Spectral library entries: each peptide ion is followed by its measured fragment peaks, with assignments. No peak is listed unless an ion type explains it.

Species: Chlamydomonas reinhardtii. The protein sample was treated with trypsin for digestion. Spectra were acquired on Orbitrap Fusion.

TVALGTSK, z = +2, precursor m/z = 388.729
m_z 129.102 | ab 10 | annotation y1-H2O
m_z 173.128 | ab 100 | annotation a2
m_z 201.123 | ab 16 | annotation b2
m_z 234.145 | ab 11 | annotation y2
m_z 272.160 | ab 7 | annotation b3
m_z 374.203 | ab 7 | annotation y4-H2O
m_z 392.213 | ab 10 | annotation y4
m_z 505.297 | ab 12 | annotation y5
m_z 558.325 | ab 7 | annotation y6-H2O
m_z 576.335 | ab 68 | annotation y6
Reliability: 95%

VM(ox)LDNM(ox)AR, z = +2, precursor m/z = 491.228
m_z 183.113 | ab 14 | annotation b2-CH4SO
m_z 247.111 | ab 35 | annotation b2
m_z 443.236 | ab 21 | annotation y4-CH4SO
m_z 459.229 | ab 33 | annotation p-CH4SO(2+)
m_z 507.235 | ab 18 | annotation y4
m_z 558.263 | ab 28 | annotation y5-CH4SO
m_z 622.261 | ab 47 | annotation y5
m_z 671.348 | ab 87 | annotation y6-CH4SO
m_z 735.346 | ab 100 | annotation y6
m_z 818.380 | ab 14 | annotation y7-CH4SO
m_z 882.379 | ab 15 | annotation y7
Reliability: 99%

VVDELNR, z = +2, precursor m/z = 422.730
m_z 171.149 | ab 59 | annotation a2
m_z 199.144 | ab 10 | annotation b2
m_z 402.245 | ab 10 | annotation y3
m_z 531.288 | ab 33 | annotation y4
m_z 646.315 | ab 100 | annotation y5
m_z 745.383 | ab 26 | annotation y6
Reliability: 99%